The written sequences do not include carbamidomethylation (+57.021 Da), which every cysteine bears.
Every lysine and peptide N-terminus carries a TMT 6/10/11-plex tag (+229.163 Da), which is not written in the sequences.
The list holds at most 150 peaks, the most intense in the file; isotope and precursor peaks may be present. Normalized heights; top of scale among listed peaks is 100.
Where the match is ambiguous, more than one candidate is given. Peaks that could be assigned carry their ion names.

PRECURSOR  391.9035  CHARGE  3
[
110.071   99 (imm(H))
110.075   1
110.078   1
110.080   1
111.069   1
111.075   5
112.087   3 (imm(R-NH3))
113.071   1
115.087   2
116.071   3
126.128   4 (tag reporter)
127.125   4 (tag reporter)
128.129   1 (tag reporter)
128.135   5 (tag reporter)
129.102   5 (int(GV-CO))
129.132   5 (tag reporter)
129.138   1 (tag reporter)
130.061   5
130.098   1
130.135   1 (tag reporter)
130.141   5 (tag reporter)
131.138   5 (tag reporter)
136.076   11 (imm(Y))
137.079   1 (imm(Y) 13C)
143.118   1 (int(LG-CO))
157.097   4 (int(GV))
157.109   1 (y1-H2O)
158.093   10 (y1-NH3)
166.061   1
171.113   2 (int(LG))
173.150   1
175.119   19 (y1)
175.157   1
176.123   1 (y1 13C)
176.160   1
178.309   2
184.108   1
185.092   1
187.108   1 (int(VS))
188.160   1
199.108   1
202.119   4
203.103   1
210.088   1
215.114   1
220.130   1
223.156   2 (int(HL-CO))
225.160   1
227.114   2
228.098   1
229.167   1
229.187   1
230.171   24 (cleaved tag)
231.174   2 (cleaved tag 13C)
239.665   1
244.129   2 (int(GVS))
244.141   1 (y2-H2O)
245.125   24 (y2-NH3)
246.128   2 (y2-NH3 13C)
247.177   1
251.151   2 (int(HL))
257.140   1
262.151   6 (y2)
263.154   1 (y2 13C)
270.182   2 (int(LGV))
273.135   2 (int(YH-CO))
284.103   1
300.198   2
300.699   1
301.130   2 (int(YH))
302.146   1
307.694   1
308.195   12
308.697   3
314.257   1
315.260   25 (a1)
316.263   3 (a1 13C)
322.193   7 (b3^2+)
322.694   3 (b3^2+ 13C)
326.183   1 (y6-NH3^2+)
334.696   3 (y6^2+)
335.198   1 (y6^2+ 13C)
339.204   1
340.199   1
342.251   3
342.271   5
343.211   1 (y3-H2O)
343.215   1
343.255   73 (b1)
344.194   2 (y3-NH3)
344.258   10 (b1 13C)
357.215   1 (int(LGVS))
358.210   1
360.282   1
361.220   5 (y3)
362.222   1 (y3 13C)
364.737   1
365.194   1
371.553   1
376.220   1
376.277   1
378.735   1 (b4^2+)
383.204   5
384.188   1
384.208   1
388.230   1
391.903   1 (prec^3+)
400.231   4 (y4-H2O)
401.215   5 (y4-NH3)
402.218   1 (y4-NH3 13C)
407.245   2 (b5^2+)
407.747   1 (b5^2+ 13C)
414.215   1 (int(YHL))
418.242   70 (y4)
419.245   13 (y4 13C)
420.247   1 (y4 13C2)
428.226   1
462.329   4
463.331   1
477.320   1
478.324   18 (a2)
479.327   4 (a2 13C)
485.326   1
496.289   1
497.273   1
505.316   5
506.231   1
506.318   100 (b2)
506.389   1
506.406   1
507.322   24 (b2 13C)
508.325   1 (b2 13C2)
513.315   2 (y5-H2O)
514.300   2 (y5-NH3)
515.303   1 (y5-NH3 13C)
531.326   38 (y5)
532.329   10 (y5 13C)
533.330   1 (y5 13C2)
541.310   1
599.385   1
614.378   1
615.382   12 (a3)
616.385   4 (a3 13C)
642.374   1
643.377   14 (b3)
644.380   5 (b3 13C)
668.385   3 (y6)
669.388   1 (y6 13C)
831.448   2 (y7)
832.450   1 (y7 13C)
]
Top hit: IYHLGVSR, very high, 99%
Modifications: only the fixed ones | Precursor mass error: +1.5 ppm | Share of listed intensity explained: 87% | Backbone bonds with an ion: 7 of 7 | Observed mass: 1172.689 Da | Order taken from the database: none

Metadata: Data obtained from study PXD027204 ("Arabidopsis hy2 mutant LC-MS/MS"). Sample organism: Arabidopsis thaliana. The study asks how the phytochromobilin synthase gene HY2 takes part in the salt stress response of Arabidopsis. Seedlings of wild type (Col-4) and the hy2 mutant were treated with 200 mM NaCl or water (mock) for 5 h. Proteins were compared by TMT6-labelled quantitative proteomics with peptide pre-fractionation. Conditions of this sample: strain: Col-4; material: seedlings; genotype: wild type; medium: half-strength Murashige and Skoog, 1% sucrose, agar; fraction: 5. The digest was prepared with trypsin. MS/MS on Orbitrap Fusion Lumos, fragmentation by HCD.